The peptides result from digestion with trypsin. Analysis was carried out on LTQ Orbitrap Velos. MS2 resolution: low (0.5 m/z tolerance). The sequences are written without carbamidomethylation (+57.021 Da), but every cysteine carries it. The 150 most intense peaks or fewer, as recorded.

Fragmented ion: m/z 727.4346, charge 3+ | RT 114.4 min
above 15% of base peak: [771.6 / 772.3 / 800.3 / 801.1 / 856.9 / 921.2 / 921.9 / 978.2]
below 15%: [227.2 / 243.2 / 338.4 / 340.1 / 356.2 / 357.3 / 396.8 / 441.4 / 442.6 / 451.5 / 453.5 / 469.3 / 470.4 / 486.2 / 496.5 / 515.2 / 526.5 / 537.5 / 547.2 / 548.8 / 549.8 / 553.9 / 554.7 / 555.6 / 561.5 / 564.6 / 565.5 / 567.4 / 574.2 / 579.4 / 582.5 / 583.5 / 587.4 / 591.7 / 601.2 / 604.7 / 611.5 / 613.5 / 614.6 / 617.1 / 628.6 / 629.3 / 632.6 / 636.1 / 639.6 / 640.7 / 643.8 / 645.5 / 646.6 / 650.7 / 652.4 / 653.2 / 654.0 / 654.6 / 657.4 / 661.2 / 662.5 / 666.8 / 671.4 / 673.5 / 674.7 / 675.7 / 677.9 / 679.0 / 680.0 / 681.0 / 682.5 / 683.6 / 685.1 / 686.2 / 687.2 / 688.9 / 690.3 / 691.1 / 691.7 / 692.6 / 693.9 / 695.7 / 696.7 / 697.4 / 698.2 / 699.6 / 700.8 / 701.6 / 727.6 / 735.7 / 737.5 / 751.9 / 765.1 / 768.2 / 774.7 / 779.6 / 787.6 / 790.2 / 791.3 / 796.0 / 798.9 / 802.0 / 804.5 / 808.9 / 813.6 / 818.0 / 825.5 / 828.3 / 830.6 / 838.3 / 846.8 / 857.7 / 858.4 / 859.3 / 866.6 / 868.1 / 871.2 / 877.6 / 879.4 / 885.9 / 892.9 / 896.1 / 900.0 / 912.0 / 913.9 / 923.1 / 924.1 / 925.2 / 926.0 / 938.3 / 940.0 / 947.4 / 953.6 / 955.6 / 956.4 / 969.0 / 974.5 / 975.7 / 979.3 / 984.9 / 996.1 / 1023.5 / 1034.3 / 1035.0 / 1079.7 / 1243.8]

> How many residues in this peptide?
20 residues long.

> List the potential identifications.
IIIELGPSVIIVEKDSISVR
Match confidence: 99%
Close rivals: none close

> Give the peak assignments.
771.6 is y14++, 800.3 is y15++, 856.9 is y16++, 921.2 is y17++, 652.4 is y18+++, 227.2 is b2, 340.1 is b3, 469.3 is b4, 582.5 is b5, 639.6 is b6, 470.4 is b4 iso1, 640.7 is b6 iso1

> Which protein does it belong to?
Mucin-6 (MUC6, F1NBL0), residues 53 to 72 (other genes whose proteins hold it: 2).